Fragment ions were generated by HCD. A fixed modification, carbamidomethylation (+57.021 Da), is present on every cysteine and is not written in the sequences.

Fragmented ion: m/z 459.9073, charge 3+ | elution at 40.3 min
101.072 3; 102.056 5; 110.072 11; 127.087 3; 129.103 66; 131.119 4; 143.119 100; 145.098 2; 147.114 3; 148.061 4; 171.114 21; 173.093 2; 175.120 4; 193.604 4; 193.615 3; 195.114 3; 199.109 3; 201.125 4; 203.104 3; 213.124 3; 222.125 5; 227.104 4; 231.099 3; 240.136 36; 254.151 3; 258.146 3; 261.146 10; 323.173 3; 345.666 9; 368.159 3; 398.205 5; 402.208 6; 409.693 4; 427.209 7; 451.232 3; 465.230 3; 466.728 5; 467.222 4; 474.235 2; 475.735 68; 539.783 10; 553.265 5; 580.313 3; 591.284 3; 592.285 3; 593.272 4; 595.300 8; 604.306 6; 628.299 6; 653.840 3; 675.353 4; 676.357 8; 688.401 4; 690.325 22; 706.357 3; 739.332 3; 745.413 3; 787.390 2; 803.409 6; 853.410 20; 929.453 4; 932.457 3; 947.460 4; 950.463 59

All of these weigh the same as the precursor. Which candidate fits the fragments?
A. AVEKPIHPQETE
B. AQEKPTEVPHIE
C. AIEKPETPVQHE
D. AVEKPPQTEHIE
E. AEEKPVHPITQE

D, namely AVEKPPQTEHIE. Totals of matched b and y ions: 9 for A, 4 for B, 2 for C, 12 for D and 2 for E.

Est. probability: 99%
Marked peaks: 148.061 (y1) | 261.146 (y2) | 398.205 (y3) | 628.299 (y5) | 853.410 (y7) | 427.209 (y7(2+)) | 950.463 (y8) | 475.735 (y8(2+)) | 539.783 (y9(2+)) | 604.306 (y10(2+)) | 653.840 (y11(2+)) | 171.114 (b2) | 739.332 (y6-17) | 932.457 (y8-18) | 466.728 (y8-18(2+)) | 467.222 (y8-17(2+)) | 595.300 (y10-18(2+)) | 254.151 (b5-18(2+)) | 143.119 (a2) | 195.114 (PP internal) | 203.104 (TE-28 internal) | 231.099 (TE internal) | 240.136 (EK-18 internal) | 258.146 (EK internal) | 323.173 (PPQ internal) | 368.159 (TEH internal) | 553.265 (PPQTE internal) | 593.272 (PQTEH internal) | 690.325 (PPQTEH internal) | 706.357 (PQTEHI internal) | 101.072 (imm. Q) | 102.056 (imm. E) | 110.072 (imm. H)